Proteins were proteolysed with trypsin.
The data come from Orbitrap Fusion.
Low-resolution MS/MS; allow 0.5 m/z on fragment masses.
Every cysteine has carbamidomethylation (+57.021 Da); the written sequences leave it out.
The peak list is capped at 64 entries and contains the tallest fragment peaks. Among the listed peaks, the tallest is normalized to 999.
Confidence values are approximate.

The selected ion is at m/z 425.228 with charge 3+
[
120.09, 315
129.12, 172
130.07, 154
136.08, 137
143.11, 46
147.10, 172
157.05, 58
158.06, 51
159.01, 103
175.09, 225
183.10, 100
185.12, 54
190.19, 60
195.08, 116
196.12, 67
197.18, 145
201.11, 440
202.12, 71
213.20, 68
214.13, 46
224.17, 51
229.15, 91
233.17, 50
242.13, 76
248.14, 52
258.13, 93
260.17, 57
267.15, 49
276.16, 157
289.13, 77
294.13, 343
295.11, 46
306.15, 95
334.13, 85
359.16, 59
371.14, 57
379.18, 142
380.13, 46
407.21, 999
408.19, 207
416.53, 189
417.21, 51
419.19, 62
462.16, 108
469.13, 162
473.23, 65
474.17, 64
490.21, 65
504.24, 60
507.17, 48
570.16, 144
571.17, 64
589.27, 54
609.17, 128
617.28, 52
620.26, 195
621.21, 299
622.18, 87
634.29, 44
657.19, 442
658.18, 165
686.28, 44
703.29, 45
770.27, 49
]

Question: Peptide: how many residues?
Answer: Peptide length = 11 residues.

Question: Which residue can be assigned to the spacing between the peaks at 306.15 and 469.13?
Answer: The two peaks differ by 162.98; this matches tyrosine (Y), residue mass 163.06.

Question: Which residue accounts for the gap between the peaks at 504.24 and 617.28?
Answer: The difference is 113.04, which corresponds to leucine or isoleucine (L/I), residue mass 113.08.

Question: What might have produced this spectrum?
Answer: HGVIPLSTYMR
Confidence in the match: confident, 99%

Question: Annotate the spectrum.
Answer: 136.08: immonium Y, 157.05: y1-H2O, 175.09: y1, 195.08: b2, 276.16: b3-H2O, 289.13: y2-NH3, 294.13: b3, 306.15: y2, 379.18: a4, 407.21: b4, 408.19: b4 13C, 469.13: y3, 504.24: b5, 570.16: y4, 571.17: y4 13C, 617.28: b6, 657.19: y5, 658.18: y5 13C, 770.27: y6

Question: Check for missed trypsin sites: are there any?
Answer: Zero missed sites.

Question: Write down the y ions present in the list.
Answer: y1, y2, y3, y4, y5 and y6.